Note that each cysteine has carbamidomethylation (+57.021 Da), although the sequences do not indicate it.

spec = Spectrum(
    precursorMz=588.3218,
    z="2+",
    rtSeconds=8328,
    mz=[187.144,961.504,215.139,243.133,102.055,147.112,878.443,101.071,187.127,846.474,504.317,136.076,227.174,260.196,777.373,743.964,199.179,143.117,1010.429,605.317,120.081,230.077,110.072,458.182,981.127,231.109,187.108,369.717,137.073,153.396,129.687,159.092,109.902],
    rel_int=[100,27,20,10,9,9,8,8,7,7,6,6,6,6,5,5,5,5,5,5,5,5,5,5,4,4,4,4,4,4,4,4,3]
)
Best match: TIDSATMPVIK [90%]
Error: +1.9 ppm
Explained intensity: 54%
Backbone bonds with an ion: 4 of 10
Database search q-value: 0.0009
Species: Physcomitrium patens
Neutral mass: 1174.629 Da
Order not fixed by the main ion series: T1-I2, S4-V9
Peak annotations: y1 147.112, y2 260.196, y8 846.474, y9 961.504, b2 215.139, a2 187.144

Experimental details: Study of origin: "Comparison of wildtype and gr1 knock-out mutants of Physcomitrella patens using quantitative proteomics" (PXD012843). Origin (species): Physcomitrium patens. Recorded for this sample: material: protonema; treatment: high light; time: 1 h; mixed genotypes: wild type background (plastid roGFP2 sensor line) and gr1 knockout. Enzyme: trypsin. Spectra from Q Exactive, fragmentation method HCD.